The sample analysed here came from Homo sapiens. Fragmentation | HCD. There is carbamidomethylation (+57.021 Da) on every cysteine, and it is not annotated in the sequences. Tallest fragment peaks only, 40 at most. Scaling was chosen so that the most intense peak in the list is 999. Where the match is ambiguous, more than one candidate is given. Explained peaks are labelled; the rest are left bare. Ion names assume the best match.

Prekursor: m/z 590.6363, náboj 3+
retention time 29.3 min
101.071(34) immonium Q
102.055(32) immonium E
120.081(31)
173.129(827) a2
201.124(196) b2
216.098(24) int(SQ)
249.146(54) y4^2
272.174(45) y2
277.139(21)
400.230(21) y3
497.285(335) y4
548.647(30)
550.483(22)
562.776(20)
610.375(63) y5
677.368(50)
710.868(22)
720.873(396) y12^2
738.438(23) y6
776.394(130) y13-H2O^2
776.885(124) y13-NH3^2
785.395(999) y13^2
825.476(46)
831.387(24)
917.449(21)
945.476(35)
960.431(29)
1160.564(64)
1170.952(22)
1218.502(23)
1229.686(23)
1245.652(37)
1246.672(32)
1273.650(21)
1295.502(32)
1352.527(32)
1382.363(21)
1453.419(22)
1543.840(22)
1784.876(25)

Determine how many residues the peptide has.
It has 15 residues.

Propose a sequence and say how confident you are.
SLESGRWESQLPQPR
Confidence in the match: very high

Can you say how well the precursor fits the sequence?
The error is +0.8 ppm relative to the theoretical m/z of 590.6358.